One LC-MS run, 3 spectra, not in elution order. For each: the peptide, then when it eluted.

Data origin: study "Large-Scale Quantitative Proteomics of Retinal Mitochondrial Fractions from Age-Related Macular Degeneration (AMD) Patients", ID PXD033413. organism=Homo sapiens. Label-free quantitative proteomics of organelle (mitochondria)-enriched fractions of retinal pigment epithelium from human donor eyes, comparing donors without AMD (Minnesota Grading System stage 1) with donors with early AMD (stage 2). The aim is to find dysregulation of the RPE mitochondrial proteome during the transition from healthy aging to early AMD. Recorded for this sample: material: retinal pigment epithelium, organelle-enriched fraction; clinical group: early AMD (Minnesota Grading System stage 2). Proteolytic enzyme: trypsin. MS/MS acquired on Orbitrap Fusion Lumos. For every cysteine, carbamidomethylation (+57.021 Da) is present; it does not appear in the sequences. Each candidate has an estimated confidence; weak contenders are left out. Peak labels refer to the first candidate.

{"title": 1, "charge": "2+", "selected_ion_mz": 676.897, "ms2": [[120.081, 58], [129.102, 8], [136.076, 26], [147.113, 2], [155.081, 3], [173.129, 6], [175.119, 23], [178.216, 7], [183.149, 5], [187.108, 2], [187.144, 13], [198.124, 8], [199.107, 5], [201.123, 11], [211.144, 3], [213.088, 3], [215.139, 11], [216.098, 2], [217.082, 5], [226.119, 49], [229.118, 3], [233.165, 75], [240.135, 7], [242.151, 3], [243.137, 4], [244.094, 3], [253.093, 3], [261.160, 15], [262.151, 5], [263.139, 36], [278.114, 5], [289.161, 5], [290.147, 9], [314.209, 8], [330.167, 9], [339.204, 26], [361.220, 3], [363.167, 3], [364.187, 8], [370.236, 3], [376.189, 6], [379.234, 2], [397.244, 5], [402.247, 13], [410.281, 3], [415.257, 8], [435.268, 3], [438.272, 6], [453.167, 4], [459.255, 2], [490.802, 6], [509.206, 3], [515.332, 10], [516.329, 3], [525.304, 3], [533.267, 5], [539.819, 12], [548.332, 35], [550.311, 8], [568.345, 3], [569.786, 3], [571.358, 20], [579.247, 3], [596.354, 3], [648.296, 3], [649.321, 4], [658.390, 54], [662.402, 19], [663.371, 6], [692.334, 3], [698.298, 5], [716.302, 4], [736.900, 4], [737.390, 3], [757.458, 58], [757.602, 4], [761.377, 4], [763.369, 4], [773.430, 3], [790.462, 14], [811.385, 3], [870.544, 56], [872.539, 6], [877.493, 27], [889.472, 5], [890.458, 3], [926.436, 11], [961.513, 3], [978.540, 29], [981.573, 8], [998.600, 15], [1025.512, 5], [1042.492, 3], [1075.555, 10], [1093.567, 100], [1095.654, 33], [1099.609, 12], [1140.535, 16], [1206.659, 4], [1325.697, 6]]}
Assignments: 175.119 y1 | 240.135 b3-H2O | 262.151 y2 | 339.204 LPQ internal | 361.220 y3 | 379.234 y7²⁺ | 397.244 LVSP internal | 438.272 PQLV internal | 490.802 y9-H2O²⁺ | 525.304 PQLVS internal | 539.819 y10-NH3²⁺ | 548.332 y10²⁺ | 571.358 y5 | 596.354 y11-NH3²⁺ | 658.390 y6 | 757.458 y7 | 870.544 y8 | 981.573 y9-NH3 | 998.600 y9 | 1095.654 y10
Ranked matches:
1. GSLPQLVSPIVSR [confident, 99%]
Probably mixed in: FIDTSQFILNR, 2+, precursor 677.36. Ions: 261.160 b2 | 289.161 y2 | 376.189 b3 | 402.247 y3 | 515.332 y4 | 662.402 y5 | 790.462 y6 | 877.493 y7 | 978.540 y8 | 1093.567 y9
RT (min): 94.4

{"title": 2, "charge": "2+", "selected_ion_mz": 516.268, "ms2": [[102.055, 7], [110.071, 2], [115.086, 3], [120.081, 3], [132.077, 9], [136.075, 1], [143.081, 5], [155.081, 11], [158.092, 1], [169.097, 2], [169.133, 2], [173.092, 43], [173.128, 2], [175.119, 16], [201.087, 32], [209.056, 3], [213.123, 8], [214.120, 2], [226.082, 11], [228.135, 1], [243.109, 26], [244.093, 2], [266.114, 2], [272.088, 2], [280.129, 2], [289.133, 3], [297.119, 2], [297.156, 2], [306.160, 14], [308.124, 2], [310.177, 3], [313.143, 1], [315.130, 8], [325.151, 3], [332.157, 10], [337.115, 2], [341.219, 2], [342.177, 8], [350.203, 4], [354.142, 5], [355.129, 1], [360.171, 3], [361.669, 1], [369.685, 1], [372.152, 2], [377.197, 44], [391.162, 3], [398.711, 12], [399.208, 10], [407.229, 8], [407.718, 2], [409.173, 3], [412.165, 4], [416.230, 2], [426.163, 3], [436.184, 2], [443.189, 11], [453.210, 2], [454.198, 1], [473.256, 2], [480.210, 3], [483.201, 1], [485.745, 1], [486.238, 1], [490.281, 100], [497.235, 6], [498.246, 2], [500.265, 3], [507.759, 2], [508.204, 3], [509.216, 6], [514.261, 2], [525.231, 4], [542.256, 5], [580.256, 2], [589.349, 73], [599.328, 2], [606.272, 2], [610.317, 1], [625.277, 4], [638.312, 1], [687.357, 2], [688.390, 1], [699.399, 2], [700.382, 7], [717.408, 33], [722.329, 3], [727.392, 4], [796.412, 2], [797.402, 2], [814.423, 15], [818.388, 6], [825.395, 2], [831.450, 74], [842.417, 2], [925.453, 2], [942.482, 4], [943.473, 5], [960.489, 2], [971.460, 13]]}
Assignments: 102.055 imm. E | 158.092 y1-NH3 | 173.092 a2 | 175.119 y1 | 201.087 b2 | 226.082 EN-H2O internal | 228.135 QV internal | 243.109 NQ internal | 244.093 EN internal | 289.133 y2-NH3 | 297.119 b3-H2O | 306.160 y2 | 315.130 b3 | 341.219 QVL internal | 342.177 NQV internal | 354.142 ENQ-H2O internal | 360.171 y3-NH3 | 372.152 ENQ internal | 377.197 y3 | 407.718 y7-NH3²⁺ | 416.230 y7²⁺ | 426.163 b4-NH3 | 443.189 b4 | 473.256 y4-NH3 | 490.281 y4 | 507.759 precursor-NH3²⁺ | 514.261 a5 | 525.231 b5-NH3 | 542.256 b5 | 589.349 y5 | 638.312 b6-NH3 | 700.382 y6-NH3 | 717.408 y6 | 814.423 y7-NH3 | 831.450 y7 | 942.482 y8-H2O | 943.473 y8-NH3 | 960.489 y8
Ranked matches:
1. AENQVLAMR [confident, 99%]
RT (min): 36.5

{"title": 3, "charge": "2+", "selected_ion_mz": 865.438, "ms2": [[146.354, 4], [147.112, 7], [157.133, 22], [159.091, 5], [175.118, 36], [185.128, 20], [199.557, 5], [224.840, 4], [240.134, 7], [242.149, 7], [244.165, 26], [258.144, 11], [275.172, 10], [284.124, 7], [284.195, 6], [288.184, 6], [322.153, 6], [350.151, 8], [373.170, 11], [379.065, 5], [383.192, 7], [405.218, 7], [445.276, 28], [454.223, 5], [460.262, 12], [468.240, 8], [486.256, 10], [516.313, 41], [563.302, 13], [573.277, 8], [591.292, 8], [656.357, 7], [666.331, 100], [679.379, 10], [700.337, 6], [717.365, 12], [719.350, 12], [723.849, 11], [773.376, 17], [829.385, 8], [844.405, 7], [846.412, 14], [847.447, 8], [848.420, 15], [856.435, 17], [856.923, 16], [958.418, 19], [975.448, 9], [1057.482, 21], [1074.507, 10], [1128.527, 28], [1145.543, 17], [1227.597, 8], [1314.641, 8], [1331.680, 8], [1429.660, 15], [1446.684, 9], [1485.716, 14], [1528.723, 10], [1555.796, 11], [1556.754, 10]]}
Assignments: 157.133 a2 | 175.118 y1 | 185.128 b2 | 240.134 SVA-H2O internal | 258.144 SVA internal | 284.195 b3 | 373.170 DSVA internal | 460.262 y3 | 468.240 b5-H2O | 486.256 b5 | 573.277 y9²⁺ | 656.357 b7 | 666.331 y11²⁺ | 700.337 y5-NH3 | 717.365 y5 | 723.849 y12²⁺ | 773.376 y13²⁺ | 829.385 y6-NH3 | 846.412 y6 | 856.435 precursor-H2O²⁺ | 856.923 precursor-NH3²⁺ | 958.418 y7-NH3 | 975.448 y7 | 1057.482 y8-NH3 | 1074.507 y8 | 1128.527 y9-NH3 | 1145.543 y9 | 1227.597 y10-NH3 | 1314.641 y11-NH3 | 1331.680 y11 | 1429.660 y12-NH3 | 1446.684 y12 | 1528.723 y13-NH3
Ranked matches:
1. AIVDSVAVEEQERER [confident, 99%]
RT (min): 39.4